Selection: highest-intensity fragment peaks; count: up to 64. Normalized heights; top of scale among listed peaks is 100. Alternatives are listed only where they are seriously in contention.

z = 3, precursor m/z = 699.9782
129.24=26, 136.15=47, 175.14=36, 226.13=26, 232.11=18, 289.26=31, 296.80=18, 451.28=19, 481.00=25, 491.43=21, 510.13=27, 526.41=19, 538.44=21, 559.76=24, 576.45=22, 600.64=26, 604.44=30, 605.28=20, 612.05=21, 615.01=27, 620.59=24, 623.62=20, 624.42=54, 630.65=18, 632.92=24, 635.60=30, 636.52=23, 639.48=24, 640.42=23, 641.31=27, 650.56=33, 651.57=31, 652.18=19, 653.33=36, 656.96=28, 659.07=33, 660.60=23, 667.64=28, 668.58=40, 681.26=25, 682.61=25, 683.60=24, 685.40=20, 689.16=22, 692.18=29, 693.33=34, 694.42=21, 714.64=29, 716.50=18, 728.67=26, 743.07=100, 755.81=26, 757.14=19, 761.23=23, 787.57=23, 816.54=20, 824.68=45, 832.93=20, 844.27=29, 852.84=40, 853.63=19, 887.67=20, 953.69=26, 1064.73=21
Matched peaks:
* 451.28 = b5
* 491.43 = b12^2+
* 604.44 = b14^2+
* 650.56 = b8
* 668.58 = b16^2+
* 824.68 = y17^2+
Likeliest peptide: QAPGPGAAGGC(+57.02)GPEAGGC(+57.02)RENK (0.60); or none of these (0.40)
Neutral mass: 2096.913 Da

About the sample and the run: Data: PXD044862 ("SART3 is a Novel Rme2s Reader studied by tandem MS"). This one is from Homo sapiens. The peptides come from proteins digested with trypsin. Run on Orbitrap Fusion, fragmented with HCD. Fragment masses are of low resolution, good to about 0.5 m/z.